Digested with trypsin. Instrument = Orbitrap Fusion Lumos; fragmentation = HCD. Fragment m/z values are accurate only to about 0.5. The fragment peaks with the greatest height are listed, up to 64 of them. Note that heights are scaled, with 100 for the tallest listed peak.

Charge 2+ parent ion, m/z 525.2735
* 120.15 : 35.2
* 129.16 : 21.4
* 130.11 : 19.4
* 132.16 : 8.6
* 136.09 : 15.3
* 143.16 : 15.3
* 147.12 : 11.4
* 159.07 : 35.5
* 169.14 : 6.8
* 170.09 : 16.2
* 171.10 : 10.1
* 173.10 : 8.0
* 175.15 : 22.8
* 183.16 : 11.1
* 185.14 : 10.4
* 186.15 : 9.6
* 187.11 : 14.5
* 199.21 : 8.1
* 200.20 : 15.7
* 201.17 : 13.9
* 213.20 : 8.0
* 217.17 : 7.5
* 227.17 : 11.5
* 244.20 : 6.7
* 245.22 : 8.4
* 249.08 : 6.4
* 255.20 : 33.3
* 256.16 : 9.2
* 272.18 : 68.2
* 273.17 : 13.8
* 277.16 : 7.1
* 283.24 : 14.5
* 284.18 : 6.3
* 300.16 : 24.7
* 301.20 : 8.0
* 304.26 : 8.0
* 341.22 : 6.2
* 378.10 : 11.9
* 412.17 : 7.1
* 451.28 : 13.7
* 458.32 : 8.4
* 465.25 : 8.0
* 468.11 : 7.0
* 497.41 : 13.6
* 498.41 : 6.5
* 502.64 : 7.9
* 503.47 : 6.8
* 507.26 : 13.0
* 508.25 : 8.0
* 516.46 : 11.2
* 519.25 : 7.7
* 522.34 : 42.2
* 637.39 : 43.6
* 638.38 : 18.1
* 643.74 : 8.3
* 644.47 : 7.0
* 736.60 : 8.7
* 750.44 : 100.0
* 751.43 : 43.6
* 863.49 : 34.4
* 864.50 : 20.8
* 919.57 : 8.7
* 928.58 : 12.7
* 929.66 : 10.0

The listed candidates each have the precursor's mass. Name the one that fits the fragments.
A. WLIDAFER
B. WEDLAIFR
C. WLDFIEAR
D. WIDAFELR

A, WLIDAFER. Matched ions (b and y): 8 for A, 2 for B, 5 for C and 4 for D.

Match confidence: 99%
Interpreted peaks:
* 120.15 = immonium F
* 175.15 = y1
* 272.18 = a2
* 300.16 = b2
* 304.26 = y2
* 451.28 = y3
* 516.46 = precursor-H2O 2+
* 522.34 = y4
* 637.39 = y5
* 638.38 = y5 isotope
* 750.44 = y6
* 751.43 = y6 isotope
* 863.49 = y7
* 864.50 = y7 isotope